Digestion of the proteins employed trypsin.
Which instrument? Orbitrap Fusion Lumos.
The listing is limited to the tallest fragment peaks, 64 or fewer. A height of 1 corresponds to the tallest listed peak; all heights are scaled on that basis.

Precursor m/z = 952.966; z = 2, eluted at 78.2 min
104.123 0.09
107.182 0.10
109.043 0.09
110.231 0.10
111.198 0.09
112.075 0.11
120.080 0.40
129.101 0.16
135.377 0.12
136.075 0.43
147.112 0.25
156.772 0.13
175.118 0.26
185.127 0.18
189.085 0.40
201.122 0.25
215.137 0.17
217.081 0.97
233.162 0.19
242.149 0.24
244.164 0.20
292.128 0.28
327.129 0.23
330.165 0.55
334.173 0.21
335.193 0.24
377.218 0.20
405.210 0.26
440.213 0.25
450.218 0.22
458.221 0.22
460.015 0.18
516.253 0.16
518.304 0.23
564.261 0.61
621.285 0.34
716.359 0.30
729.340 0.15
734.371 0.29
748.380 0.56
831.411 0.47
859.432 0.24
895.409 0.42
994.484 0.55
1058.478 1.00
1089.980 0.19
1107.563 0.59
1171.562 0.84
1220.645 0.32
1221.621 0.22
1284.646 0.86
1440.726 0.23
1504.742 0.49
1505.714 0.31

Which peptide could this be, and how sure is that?
SEIAGYLLYM(+15.99)ALNDSTK
Posterior probability: 99%
Could also be: nothing close

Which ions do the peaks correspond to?
  129.101 y1-H2O
  136.075 immonium Y
  147.112 y1
  185.127 int(IA)
  189.085 a2
  217.081 b2
  242.149 int(IAG)
  292.128 int(AGY)
  330.165 b3
  334.173 int(GYL)
  335.193 y3
  405.210 int(IAGY)
  440.213 b5-H2O
  450.218 y4
  458.221 b5
  564.261 y5
  621.285 b6
  716.359 b7-H2O
  734.371 b7
  748.380 y7
  895.409 y8
  994.484 y9-CH4SO
  1058.478 y9
  1107.563 y10-CH4SO
  1171.562 y10
  1220.645 y11-CH4SO
  1284.646 y11
  1440.726 y13-CH4SO
  1504.742 y13